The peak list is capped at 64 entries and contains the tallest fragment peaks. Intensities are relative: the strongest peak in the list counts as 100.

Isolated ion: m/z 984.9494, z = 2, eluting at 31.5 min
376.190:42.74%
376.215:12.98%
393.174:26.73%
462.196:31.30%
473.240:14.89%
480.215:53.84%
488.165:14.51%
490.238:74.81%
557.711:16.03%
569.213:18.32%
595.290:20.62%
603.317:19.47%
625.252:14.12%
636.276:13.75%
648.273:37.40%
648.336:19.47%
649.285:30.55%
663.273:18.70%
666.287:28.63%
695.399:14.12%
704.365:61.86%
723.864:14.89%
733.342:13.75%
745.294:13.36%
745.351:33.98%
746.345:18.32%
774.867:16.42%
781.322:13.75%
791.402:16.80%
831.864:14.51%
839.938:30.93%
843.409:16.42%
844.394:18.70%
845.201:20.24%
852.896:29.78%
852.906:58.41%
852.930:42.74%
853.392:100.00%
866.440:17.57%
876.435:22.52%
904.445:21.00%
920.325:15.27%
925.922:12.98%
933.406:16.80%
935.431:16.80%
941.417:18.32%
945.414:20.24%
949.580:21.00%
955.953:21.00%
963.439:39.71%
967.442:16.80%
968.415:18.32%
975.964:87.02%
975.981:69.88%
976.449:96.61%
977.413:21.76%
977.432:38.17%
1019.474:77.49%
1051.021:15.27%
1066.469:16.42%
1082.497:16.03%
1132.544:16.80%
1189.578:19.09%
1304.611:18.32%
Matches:
1. TYQSWNGIDAETLNSNR (almost certain, 99%)
Chemical formula: C83H125N25O31
Error: -6.6 ppm
Intensity explained: 38%
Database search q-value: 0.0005
Residues the ladder does not order: T1-Y2, A10-E11, S15-R17
Identified fragments:
y3	376.19
b3	393.17
b4-H2O	462.20
y4	490.24
y11++	595.29
y5	603.32
b5-H2O	648.27
b5	666.29
y6	704.37
y13++	745.35
y15-NH3++	844.39
y15++	852.90
y8	904.45
y16-NH3++	925.92
b8-NH3	933.41
precursor-NH3++	976.45
y9	1019.47
y10	1132.54
y11	1189.58

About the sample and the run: This one is from Flavobacterium sp. F52. Conditions of this sample: material: whole cells; medium: minimal A medium with glucose. Enzyme used for proteolysis: trypsin. The experiment used Orbitrap Fusion as its mass spectrometer.